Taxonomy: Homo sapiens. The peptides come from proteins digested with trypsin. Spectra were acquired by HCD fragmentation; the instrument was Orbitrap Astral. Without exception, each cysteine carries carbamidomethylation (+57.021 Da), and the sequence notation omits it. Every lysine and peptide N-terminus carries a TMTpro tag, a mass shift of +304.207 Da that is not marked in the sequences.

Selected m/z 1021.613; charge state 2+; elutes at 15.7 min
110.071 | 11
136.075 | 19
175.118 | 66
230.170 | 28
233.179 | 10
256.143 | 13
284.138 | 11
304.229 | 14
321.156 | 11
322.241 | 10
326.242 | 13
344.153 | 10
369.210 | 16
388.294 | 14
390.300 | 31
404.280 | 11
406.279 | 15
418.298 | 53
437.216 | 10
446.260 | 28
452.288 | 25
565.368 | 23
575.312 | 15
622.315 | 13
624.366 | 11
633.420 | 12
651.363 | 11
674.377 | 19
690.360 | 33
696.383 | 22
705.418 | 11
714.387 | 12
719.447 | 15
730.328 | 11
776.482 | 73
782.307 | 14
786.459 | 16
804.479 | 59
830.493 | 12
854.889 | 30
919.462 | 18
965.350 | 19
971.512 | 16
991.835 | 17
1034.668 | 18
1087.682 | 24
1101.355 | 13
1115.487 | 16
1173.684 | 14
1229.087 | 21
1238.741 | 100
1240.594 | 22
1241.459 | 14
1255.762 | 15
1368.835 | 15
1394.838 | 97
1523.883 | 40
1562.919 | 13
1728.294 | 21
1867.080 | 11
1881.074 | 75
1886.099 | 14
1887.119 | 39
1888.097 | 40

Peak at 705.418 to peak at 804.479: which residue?
They sit 99.061 apart, and that matches valine (V) (residue mass 99.068).

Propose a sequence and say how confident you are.
ITEGVPQLLIVLTADR
P(correct): 0.99

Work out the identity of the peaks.
175.12 (y1), 326.24 (int(LIV)), 344.15 (y3-NH3), 390.30 (a1), 418.30 (b1), 452.29 (int(PQLL)), 565.37 (int(PQLLI)), 575.31 (y5), 674.38 (y6), 705.42 (b4), 776.48 (a5), 786.46 (b5-H2O), 804.48 (b5), 1238.74 (y11), 1255.76 (b9), 1368.84 (b10), 1394.84 (y13), 1523.88 (y14)

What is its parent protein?
Collagen alpha-3(VI) chain (COL6A3, P12111), residues 1128 to 1143.

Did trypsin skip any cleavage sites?
Missed sites: 0.